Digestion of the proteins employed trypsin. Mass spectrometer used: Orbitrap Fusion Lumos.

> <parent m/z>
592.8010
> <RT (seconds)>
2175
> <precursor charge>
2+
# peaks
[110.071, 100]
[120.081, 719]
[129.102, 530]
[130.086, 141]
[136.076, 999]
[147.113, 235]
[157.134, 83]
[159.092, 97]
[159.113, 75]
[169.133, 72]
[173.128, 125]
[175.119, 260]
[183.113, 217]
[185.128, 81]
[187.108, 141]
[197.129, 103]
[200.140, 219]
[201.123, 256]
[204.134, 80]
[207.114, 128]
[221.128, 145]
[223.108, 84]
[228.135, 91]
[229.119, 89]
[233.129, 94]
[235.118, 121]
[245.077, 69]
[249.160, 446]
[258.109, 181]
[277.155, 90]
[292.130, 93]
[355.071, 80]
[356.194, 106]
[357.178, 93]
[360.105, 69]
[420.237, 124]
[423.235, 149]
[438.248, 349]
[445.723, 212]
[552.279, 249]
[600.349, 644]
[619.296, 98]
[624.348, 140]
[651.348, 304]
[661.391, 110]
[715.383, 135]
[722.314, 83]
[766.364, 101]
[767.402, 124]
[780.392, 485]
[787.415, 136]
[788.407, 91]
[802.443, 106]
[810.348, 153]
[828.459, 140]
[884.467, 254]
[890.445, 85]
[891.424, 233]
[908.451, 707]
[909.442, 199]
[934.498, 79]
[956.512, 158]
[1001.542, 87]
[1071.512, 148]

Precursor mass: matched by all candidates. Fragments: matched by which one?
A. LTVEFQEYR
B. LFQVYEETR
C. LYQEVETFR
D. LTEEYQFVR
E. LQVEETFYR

It's C: LYQEVETFR.

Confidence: 99%
Peak labels: 120.081 = F immonium, 136.076 = Y immonium, 175.119 = y1, 201.123 = internal-EV-CO, 229.119 = internal-EV, 249.160 = a2, 258.109 = internal-QE, 277.155 = b2, 292.130 = internal-YQ, 357.178 = internal-QEV, 423.235 = y3, 445.723 = y7-H2O(2+), 552.279 = y4, 651.348 = y5, 780.392 = y6, 890.445 = y7-H2O, 891.424 = y7-NH3, 908.451 = y7, 1071.512 = y8